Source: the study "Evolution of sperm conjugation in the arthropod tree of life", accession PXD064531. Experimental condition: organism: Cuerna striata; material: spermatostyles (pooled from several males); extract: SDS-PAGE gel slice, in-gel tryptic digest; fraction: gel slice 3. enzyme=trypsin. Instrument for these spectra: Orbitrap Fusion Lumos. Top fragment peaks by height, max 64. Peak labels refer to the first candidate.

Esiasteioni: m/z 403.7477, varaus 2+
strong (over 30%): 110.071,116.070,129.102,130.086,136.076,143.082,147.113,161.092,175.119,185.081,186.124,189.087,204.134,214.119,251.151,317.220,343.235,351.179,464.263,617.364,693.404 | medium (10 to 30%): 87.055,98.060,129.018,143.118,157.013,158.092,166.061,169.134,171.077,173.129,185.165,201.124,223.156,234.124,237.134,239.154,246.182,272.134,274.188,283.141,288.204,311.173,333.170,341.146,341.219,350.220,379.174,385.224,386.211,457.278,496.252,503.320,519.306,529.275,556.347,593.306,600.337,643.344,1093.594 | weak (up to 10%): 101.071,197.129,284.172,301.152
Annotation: 147.113 is y1+ +K; 246.182 is y2+ +V; 343.235 is y3+ +P; 457.278 is y4+ +N; 556.347 is y5+ +V; 693.404 is y6+ +H; 251.151 is b2+ +LH; 350.220 is b3+ +V; 464.263 is b4+ +N; 129.102 is y1-H2O+; 130.086 is y1-NH3+; 223.156 is a2+; 311.173 is internal VNP; 351.179 is internal HVN; 87.055 is imm N; 110.071 is imm H
Proposed peptide: LHVNPVK
Chance of being right: 99%
Close rivals: none in contention
Molecular formula: C37H63N11O9 | Bonds covered: 6 of 6 | Source protein: Uncharacterized protein (g.30992, A0A1B6GH00) | Precursor neutral mass: 805.481 Da | Residues whose order the peaks leave open: none